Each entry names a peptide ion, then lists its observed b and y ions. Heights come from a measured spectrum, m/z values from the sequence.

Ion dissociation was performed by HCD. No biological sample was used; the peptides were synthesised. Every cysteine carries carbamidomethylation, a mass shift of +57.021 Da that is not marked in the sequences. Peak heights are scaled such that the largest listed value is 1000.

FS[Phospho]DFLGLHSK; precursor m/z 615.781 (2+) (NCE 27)
147.1128   120 = y1,
234.1448   310 = y2,
315.0740   70 = b2,
371.2037   280 = y3,
401.2345   70 = y7++,
430.1010   50 = b3,
458.7480   50 = y8++,
484.2878   100 = y4,
541.3093   1000 = y5,
577.1694   50 = b4,
654.3933   430 = y6,
801.4617   340 = y7,
916.4887   180 = y8,
997.4179   30 = b8,
1083.4871   60 = y9

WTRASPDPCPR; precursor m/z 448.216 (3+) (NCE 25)
175.1190   10 = y1,
265.1312   480 = y4++,
272.1717   110 = y2,
301.6559   30 = b5++,
350.1823   40 = b6++,
371.1711   90 = y6++,
407.6957   190 = b7++,
432.2024   90 = y3,
515.2725   10 = b4,
528.2562   40 = y9++,
529.2551   1000 = y4,
578.7800   210 = y10++,
602.3045   220 = b5,
644.2820   40 = y5,
741.3348   30 = y6,
814.3842   220 = b7

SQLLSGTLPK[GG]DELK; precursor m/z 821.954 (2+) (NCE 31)
147.1128   30 = y1,
216.0979   1000 = b2,
260.1969   30 = y2,
329.1819   740 = b3,
389.2395   20 = y3,
442.2660   90 = b4,
504.2664   60 = y4,
529.2980   40 = b5,
601.3248   20 = y10++,
657.8668   30 = y11++,
687.3672   30 = b7,
714.4089   30 = y12++,
746.4043   30 = y5,
800.4512   10 = b8,
843.4570   910 = y6,
956.5411   160 = y7,
1057.5887   110 = y8,
1114.6102   370 = y9,
1201.6423   720 = y10,
1314.7263   250 = y11,
1427.8104   110 = y12

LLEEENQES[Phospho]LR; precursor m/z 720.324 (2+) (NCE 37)
175.1190   500 = y1,
227.1754   1000 = b2,
288.2030   510 = y2,
356.2180   190 = b3,
455.2014   150 = y3,
485.2606   40 = b4,
584.2440   50 = y4,
826.3455   190 = y6,
955.3881   50 = y7,
1084.4307   80 = y8,
1213.4733   110 = y9

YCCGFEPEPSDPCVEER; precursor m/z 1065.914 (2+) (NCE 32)
175.1190   80 = y1,
304.1616   80 = y2,
324.1013   170 = b2,
433.2041   80 = y3,
484.1319   60 = b3,
532.2725   20 = y4,
541.1534   40 = b4,
544.7375   40 = y9++,
657.7852   20 = y11++,
688.2218   60 = b5,
692.3032   20 = y5,
789.3560   1000 = y6,
817.2643   60 = b6,
904.3829   40 = y7,
991.4149   40 = y8,
1043.3597   20 = b8,
1088.4677   400 = y9,
1217.5103   20 = y10,
1314.5631   730 = y11,
1443.6056   100 = y12,
1647.6956   40 = y14,
1807.7262   30 = y15

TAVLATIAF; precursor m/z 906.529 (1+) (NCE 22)
237.1234   36 = y2,
272.1605   107 = b3,
385.2445   214 = b4,
451.2551   71 = y4,
456.2816   571 = b5,
522.2922   107 = y5,
557.3293   1000 = b6,
635.3763   179 = y6,
670.4134   857 = b7,
741.4505   786 = b8

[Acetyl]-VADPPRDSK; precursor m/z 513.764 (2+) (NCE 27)
147.1128   20 = y1,
213.1234   50 = b2,
234.1448   110 = y2,
328.1503   20 = b3,
350.1928   1000 = y6++,
407.7063   30 = y7++,
443.2249   130 = y8++,
505.2729   40 = y4,
602.3256   40 = y5,
699.3784   230 = y6,
793.3839   80 = b7,
814.4053   30 = y7,
885.4424   40 = y8

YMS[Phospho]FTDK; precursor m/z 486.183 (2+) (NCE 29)
147.1128   670 = y1,
262.1397   320 = y2,
295.1111   240 = b2,
363.1874   470 = y3,
510.2558   320 = y4,
677.2542   1000 = y5,
808.2947   360 = y6

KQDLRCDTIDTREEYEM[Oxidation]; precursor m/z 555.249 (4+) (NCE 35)
166.0532   1000 = y1,
257.1608   30 = b2,
295.0958   30 = y2,
372.1878   90 = b3,
458.7189   110 = b7++,
509.2427   70 = b8++,
544.5984   20 = b13+++,
565.7848   20 = b9++,
587.6126   260 = b14+++,
623.2982   170 = b10++,
641.9670   100 = b15+++,
684.9812   50 = b16+++,
816.3939   10 = b13++,
880.9152   100 = b14++,
962.4469   40 = b15++

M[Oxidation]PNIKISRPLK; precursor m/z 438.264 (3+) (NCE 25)
147.1128   129 = y1,
245.0954   65 = b2,
300.6950   32 = y5++,
357.2371   258 = y6++,
421.2845   97 = y7++,
472.2224   65 = b4,
477.8266   65 = y8++,
534.8480   258 = y9++,
583.3744   1000 = y10++,
583.8394   65 = b10++,
600.3174   32 = b5,
600.3828   194 = y5,
713.4669   161 = y6,
841.5618   32 = y7